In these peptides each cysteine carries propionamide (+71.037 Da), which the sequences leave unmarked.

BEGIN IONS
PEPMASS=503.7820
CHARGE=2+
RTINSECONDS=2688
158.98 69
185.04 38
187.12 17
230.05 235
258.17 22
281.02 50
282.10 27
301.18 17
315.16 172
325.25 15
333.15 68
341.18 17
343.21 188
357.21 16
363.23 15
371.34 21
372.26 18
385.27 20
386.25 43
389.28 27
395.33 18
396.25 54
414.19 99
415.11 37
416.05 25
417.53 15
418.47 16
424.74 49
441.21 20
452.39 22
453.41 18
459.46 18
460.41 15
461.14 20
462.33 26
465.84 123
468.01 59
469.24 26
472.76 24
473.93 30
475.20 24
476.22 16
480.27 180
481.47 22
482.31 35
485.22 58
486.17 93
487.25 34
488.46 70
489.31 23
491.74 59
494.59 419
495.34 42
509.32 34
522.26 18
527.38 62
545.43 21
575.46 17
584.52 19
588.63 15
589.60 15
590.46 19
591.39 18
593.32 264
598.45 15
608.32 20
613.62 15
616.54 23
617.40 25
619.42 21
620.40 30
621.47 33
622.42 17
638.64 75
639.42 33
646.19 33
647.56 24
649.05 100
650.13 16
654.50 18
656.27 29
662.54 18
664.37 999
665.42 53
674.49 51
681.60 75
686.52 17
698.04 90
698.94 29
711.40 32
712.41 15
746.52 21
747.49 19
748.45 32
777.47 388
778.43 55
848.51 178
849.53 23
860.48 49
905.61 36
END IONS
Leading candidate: TGAIALFGEK 99%
Monoisotopic mass: 1005.5495 Da; Precursor error: -0.0 ppm; Matched intensity: 62%; Backbone bonds with an ion: 7 of 9; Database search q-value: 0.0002; Neutral mass: 1005.549 Da; Residues the ladder does not order: T1-G2, G8-E9
Labelled peaks:
- y3, 333.15
- y4, 480.27
- y5, 593.32
- y6, 664.37
- y7, 777.47
- y8, 848.51
- b2, 158.98
- b3, 230.05
- b4, 343.21
- b5, 414.19
- b6, 527.38
- b7, 674.49
- b9, 860.48
- y2-H2O, 258.17
- y4-H2O, 462.33
- b5-H2O, 396.25
- b6-H2O, 509.32
- a5, 386.25
- a4 or y3-H2O, 315.16
- p-H2O++, 494.59
- b5 iso1, 415.11
- y6 iso1, 665.42
- y7 iso1, 778.43
- y8 iso1, 849.53

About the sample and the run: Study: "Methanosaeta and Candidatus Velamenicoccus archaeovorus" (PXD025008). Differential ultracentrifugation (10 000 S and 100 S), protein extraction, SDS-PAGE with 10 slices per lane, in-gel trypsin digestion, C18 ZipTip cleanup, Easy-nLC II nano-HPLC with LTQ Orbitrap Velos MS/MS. The sample: run type: fraction series; organism: Methanosaeta and Candidatus Velamenicoccus archaeovorus (enrichment culture); material: cells; medium: methanogenic medium with limonene as carbon source; extract: 10 000 S pellet (10kS cells); fraction: gel slice 04. Proteins were digested with trypsin. Recorded with CID fragmentation (instrument: LTQ Orbitrap Velos). Fragment tolerance: 0.5 m/z.